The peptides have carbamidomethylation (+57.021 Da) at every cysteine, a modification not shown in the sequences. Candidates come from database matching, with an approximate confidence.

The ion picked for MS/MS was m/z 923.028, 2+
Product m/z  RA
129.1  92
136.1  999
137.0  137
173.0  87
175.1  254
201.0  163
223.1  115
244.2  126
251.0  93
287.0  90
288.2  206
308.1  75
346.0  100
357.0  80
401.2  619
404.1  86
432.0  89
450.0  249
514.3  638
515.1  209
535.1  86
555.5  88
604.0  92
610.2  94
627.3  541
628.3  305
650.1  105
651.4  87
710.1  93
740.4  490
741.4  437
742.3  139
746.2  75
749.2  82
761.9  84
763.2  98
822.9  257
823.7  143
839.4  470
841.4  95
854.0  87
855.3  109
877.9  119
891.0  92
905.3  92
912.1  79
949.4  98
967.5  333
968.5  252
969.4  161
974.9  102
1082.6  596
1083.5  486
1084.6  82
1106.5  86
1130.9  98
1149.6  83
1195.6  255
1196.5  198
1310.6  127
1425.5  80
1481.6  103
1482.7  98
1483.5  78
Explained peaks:
  136.1 immonium Y
  173.0 a(2)+
  175.1 y(1)+
  201.0 b(2)+
  288.2 y(2)+
  346.0 b(3)-H2O+
  401.2 y(3)+
  404.1 b(4)-NH3+
  450.0 a(5)+
  514.3 y(4)+
  515.1 y(4)+ M+1
  535.1 b(6)+
  610.2 y(5)-NH3+
  627.3 y(5)+
  650.1 b(7)+
  740.4 y(6)+
  746.2 b(8)-NH3+
  763.2 b(8)+
  822.9 y(15)++
  839.4 y(7)+
  967.5 y(8)+
  968.5 y(8)+ M+1
  1082.6 y(9)+
  1083.5 y(9)+ M+1
  1195.6 y(10)+
  1196.5 y(10)+ M+1
  1310.6 y(11)+
Assignment: LSYGGGDLDQVLLLLLR [secure, 99%]
Chemical formula: C84H141N21O25 | Monoisotopic mass: 1844.0407 Da | Explained intensity: 66% | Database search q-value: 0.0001 | Source protein: Actin-related protein 8 (Arp8, Q9VX09) | Protein positions: 302-318 | Species: Drosophila melanogaster | Observed mass: 1844.041 Da | Residues whose order the peaks leave open: L1-S2, Y3-G6

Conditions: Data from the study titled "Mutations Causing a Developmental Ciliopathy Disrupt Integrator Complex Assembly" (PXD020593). Species listed for the study: Drosophila melanogaster and Homo sapiens. Experimental condition: strain: S2. The digestion used trypsin. The instrument was Orbitrap Fusion. MS2 resolution: low (0.5 m/z tolerance).